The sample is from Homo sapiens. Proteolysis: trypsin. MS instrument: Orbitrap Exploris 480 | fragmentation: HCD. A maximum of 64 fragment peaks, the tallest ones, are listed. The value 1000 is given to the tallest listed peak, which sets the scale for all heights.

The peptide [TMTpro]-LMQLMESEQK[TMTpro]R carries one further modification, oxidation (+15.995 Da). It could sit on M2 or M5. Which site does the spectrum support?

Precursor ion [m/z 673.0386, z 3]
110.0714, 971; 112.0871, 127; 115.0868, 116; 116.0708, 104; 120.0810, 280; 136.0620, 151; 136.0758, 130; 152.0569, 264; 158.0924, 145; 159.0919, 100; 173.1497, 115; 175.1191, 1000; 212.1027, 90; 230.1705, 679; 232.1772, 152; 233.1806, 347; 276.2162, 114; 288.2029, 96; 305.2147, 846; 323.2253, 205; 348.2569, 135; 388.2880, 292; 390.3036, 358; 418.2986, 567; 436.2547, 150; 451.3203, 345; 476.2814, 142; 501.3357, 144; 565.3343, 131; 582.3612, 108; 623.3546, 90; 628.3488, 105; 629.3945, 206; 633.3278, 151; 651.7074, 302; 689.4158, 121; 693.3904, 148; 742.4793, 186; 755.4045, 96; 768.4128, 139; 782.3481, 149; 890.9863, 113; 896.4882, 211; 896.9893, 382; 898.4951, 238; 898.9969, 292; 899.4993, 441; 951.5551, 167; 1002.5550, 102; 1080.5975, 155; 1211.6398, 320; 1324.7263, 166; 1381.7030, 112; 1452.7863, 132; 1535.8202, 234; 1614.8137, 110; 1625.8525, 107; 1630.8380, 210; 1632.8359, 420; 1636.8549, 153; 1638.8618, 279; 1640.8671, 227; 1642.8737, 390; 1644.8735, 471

It is M2, and not M5, that fits b(3) at 693.3904, y(7) at 1211.6398 and y(8) at 1324.7263. Answer: M2 ([TMTpro]-LM[Oxidation]QLMESEQK[TMTpro]R).

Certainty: almost certain
Peak labels:
175.1191 → y(1)
305.2147 → cleaved tag
418.2986 → b(1)
390.3036 → a(1)
1211.6398 → y(7)
651.7074 → precursor-CH4SO 3+
1535.8202 → y(10)-CH4SO
629.3945 → b(3)-CH4SO
742.4793 → b(4)-CH4SO
951.5551 → y(5)
1324.7263 → y(8)
1080.5975 → y(6)
693.3904 → b(3)
158.0924 → y(1)-NH3
501.3357 → b(2)-CH4SO
476.2814 → y(5) 2+
1452.7863 → y(9)
565.3343 → b(2)
112.0871 → Imm-R-NH3